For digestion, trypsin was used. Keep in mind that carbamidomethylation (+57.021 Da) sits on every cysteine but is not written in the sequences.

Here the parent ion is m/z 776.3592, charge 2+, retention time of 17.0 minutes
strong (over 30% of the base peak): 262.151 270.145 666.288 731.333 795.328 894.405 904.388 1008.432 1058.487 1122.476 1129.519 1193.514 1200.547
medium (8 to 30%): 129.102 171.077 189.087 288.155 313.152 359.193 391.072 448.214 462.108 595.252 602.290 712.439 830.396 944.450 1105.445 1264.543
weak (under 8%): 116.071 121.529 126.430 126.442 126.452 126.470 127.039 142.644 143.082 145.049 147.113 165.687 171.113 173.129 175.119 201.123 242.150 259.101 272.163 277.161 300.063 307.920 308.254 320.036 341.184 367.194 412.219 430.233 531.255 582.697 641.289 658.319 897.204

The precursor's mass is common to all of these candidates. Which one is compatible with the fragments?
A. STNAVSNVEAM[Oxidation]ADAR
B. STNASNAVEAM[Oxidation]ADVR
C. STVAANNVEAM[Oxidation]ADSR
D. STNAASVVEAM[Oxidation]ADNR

C, that is, STVAANNVEAM[Oxidation]ADSR.

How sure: confident, 99%
Annotation: 143.082 (int. AA), 171.077 (b2-H2O), 171.113 (int. VA), 173.129 (int. TV-CO), 175.119 (y1), 189.087 (b2), 201.123 (int. TV), 242.150 (int. VAA), 262.151 (y2), 270.145 (b3-H2O), 272.163 (int. TVA), 288.155 (b3), 341.184 (b4-H2O), 359.193 (b4), 412.219 (b5-H2O), 430.233 (b5), 448.214 (y4), 531.255 (y5-CH4SO), 595.252 (y5), 602.290 (y6-CH4SO), 641.289 (b7-NH3), 658.319 (b7), 666.288 (y6), 731.333 (y7-CH4SO), 795.328 (y7), 830.396 (y8-CH4SO), 894.405 (y8), 1008.432 (y9), 1058.487 (y10-CH4SO), 1105.445 (y10-NH3), 1122.476 (y10), 1129.519 (y11-CH4SO), 1193.514 (y11), 1264.543 (y12)